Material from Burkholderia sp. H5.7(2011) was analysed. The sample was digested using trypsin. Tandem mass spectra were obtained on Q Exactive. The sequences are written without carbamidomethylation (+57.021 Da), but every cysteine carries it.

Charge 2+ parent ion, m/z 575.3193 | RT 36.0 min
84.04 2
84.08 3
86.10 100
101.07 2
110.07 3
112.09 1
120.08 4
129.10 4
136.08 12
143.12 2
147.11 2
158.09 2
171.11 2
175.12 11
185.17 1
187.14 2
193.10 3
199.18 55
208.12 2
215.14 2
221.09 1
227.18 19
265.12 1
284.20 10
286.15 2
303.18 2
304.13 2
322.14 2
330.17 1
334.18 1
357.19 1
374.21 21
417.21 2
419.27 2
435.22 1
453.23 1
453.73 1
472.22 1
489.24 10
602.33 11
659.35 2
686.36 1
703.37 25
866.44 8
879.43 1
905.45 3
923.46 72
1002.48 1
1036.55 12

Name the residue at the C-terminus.
It is arginine (R).

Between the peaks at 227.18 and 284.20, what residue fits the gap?
A residue mass of 57.02, that of glycine (G), matches the observed gap of 57.02.

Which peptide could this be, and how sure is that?
ILGYTLDAQR
Match probability: 0.99

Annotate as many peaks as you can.
86.10 → imm L/I
923.46 → y8
199.18 → a2
703.37 → y6
374.21 → y3
227.18 → b2
1036.55 → y9
136.08 → imm Y
175.12 → y1
602.33 → y5
489.24 → y4
284.20 → b3
866.44 → y7
193.10 → internal GY-CO
905.45 → y8-H2O
322.14 → internal GYT
286.15 → y2-NH3
84.04 → imm Q-NH3
303.18 → y2
101.07 → imm Q
187.14 → internal TL-CO
304.13 → internal GYT-H2O
171.11 → internal LG
143.12 → internal LG-CO
215.14 → internal TL
158.09 → y1-NH3
472.22 → y4-NH3
265.12 → internal YT
221.09 → internal GY
334.18 → internal LGY
453.73 → y8-H2O++ isotope
453.23 → y8-H2O++
357.19 → y3-NH3
330.17 → internal TLD
112.09 → imm R-NH3
435.22 → internal LGYT

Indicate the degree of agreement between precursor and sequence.
The theoretical value, m/z 575.3168, yields a relative error of +4.4 ppm.

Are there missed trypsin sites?
No missed sites.